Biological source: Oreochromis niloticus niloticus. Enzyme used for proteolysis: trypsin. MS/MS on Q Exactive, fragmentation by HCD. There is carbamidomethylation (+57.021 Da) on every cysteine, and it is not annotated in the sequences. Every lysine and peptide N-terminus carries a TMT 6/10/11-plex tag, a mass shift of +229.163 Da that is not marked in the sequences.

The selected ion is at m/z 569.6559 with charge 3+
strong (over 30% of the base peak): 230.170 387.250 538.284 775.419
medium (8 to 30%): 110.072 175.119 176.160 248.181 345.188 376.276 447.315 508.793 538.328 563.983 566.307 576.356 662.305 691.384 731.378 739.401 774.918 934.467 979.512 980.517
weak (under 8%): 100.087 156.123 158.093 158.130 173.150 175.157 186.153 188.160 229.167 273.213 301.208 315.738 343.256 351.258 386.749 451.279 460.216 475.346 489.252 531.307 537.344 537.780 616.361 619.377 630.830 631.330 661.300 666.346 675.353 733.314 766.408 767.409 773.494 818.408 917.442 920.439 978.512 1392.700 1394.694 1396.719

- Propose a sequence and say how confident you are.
  AKDQDDEAK (very high, 99%)

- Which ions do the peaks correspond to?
  cleaved tag (230.170); b3^2 (387.250); b6^2 (566.307); b5^2 (508.793); y1 (376.276); y3 (576.356); y6 (934.467); y4 (691.384); y2 (447.315); p-17^3 (563.983); b8^2 (666.346); b7^2 13C (631.330); b7^2 (630.830); y6-17 (917.442); a1 (273.213); b3 (773.494); b1 (301.208); b4^2 (451.279)